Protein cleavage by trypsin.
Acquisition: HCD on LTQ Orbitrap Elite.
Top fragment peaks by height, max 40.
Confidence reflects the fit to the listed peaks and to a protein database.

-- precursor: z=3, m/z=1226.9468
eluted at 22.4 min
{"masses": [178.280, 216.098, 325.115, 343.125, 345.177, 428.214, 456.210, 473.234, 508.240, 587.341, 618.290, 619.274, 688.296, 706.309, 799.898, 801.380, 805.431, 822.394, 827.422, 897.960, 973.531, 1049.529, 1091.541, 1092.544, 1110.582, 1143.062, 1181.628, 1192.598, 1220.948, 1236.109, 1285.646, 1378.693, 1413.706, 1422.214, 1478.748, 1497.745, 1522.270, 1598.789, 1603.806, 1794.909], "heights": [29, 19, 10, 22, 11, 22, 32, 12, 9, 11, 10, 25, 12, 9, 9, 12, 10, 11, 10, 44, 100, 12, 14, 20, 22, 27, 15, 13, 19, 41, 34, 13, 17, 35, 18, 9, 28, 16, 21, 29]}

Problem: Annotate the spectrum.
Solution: 805.431 (y7), 973.531 (y9 +PA), 1110.582 (y10 +H), 1181.628 (y11 +A), 1497.745 (y14 +CNV), 1598.789 (y15 +T), 799.898 (y15^2+), 1794.909 (y17 +PV), 897.960 (y17^2+), 1092.544 (y21^2+), 1143.062 (y22^2+ +T), 1192.598 (y23^2+ +V), 1236.109 (y24^2+ +S), 1285.646 (y25^2+ +V), 1378.693 (y27^2+ +SV), 1422.214 (y28^2+ +S), 1478.748 (y29^2+ +L), 1522.270 (y30^2+ +S), 1603.806 (y31^2+ +Y), 216.098 (b2 +QS), 473.234 (b5 +SGL), 1413.706 (y28-NH3^2+), 343.125 (b4-NH3), 456.210 (b5-NH3), 618.290 (b6-H2O), 619.274 (b6-NH3), 706.309 (b7-NH3), 1091.541 (b11-H2O), 1220.948 (precursor-H2O^3+), 345.177 (internal SSGL)

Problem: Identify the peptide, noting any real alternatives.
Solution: QSSGLYSLSSVVSVTSSSQPVTCNVAHPATNTKVDK
Est. probability: 99%

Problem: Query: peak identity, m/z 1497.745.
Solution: The peak at m/z 1497.745 comes from y14, that is, the last 14 residues (CNVAHPATNTKVDK), charge 1+.

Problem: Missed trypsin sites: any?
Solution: The missed-cleavage count is 1, with no cut after K33.